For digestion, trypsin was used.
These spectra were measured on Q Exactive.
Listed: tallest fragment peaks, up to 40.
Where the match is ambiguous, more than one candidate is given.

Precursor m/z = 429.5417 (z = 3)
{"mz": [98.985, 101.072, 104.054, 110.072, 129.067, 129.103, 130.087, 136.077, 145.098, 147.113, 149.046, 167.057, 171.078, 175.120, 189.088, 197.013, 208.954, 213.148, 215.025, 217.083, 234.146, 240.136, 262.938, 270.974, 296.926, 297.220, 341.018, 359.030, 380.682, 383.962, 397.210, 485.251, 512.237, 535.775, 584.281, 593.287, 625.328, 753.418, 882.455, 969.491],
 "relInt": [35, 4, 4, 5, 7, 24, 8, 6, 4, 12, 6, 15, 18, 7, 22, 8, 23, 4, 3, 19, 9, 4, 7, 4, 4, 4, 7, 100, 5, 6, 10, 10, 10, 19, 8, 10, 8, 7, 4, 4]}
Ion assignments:
y(1)-H2O: 129.103
y(1)-NH3: 130.087
Y immonium: 136.077
y(1): 147.113
a(2): 189.088
b(2): 217.083
y(2): 234.146
y(3): 397.210
y(8)++: 485.251
y(4): 512.237
y(9)++: 535.775
y(10)-H2O++: 584.281
y(10)++: 593.287
y(5): 625.328
y(6): 753.418
y(7): 882.455
y(8): 969.491
Shortlist:
1. TDTSEKIDYSK	0.99
Mods: none; Elemental formula: C54H87N13O23; Calculated monoisotopic mass: 1285.6038 Da; Mass error: -0.4 ppm; Intensity explained: 40%; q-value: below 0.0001; Observed mass: 1285.603 Da; Order not fixed by the main ion series: none